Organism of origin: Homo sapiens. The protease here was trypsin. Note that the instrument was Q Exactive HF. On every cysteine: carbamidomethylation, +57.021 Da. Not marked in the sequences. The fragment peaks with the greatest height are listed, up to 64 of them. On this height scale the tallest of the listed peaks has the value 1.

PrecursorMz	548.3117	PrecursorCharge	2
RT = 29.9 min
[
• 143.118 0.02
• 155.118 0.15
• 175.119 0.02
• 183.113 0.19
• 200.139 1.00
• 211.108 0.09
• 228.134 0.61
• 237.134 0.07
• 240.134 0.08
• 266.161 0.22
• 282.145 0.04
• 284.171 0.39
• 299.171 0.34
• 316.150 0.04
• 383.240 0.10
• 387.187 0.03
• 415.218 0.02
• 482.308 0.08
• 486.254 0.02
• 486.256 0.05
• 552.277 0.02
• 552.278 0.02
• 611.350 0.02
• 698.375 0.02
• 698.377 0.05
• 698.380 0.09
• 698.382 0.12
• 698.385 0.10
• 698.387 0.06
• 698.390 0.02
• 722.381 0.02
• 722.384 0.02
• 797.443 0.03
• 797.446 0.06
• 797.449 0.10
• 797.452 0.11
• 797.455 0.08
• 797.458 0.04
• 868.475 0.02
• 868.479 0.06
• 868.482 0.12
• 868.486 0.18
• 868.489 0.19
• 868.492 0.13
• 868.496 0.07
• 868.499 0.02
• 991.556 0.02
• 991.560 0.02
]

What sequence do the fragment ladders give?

Precursor m/z 548.3117, charge 2+, neutral mass 1094.609 Da.

In the y series, reading runs from the C-terminus and begins at water plus a proton (19.018):
y2 284.171: +265.153 = possibly H + K
y3 383.240: +99.069 = V
y4 482.308: +99.068 = V
y5 611.350: +129.042 = perhaps E
y6 698.382: +87.032 = S
y7 797.452: +99.070 = V
y8 868.489: +71.037 = A
Remaining mass between the last y ion and MH+: 227.13 = possibly A + R, or L/I + N, or Q + V

Stepping through the b ions from the N-terminus, beginning from a proton (1.007):
b2 228.134: +227.127 = possibly A + R, or L/I + N, or Q + V
b3 299.171: +71.037 = A

Putting the steps together: [227.127]AVS[129.042]VV[265.153]. This is not a full sequence.

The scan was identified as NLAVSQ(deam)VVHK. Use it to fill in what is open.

227.127 Da is NL, whose residues add up to 227.127.
129.042 Da is Q(deam), whose residues add up to 129.043.
265.153 Da is HK, whose residues add up to 265.154.
Its calculated mass is 1094.608 Da, and the precursor gives 1094.609.

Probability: 99%
Fragment annotation:
a2	200.139
b2	228.134
y2	284.171
b3	299.171
y2-H2O	266.161
y8	868.489
y6	698.382
y7	797.452
y3	383.240
b2-NH3	211.108
y4	482.308
int VH	237.134
int VSQ(deam)	316.150
b3-NH3	282.145
int AVSQ(deam)	387.187
y5	611.350
int VSQ(deam)V	415.218